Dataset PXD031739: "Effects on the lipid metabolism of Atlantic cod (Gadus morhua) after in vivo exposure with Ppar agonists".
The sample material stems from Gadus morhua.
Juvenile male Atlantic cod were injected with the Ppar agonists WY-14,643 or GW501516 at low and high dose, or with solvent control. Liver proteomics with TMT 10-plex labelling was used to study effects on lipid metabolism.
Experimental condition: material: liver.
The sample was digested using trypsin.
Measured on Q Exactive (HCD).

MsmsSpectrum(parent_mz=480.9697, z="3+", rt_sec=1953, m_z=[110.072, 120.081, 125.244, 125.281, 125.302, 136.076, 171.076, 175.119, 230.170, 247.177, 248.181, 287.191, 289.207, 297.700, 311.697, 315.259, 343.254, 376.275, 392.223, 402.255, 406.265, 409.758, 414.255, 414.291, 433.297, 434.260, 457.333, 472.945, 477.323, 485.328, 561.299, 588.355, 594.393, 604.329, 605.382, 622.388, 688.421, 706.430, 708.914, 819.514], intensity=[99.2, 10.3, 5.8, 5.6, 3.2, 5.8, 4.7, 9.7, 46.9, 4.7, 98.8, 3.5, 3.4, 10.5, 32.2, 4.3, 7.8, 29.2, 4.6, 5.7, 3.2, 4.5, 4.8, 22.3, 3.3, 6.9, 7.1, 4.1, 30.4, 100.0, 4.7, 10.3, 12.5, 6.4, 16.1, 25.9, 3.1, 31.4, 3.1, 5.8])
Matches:
* [+229.1629]-IAAHLTQTK[+229.1629] (confident, 99%)
Mods: a TMT 6/10/11-plex tag on the N-terminus and a TMT 6/10/11-plex tag on K9 | Molecular formula: C59[13C]8H115N15[15N]2O17 | Calculated monoisotopic mass: 1439.8866 Da | Matched intensity: 70% | Organism: Gadus morhua | Order not shown by the fragments: none
Identified fragments: 110.07 is immonium H, 230.17 is whole tag, 311.70 is b4++, 315.26 is a1, 343.25 is b1, 376.28 is y1, 409.76 is b6-H2O++, 414.29 is b2, 457.33 is a3, 477.32 is y2, 485.33 is b3, 588.36 is y3-NH3, 594.39 is a4, 605.38 is y3, 622.39 is b4, 688.42 is y4-H2O, 706.43 is y4, 819.51 is y5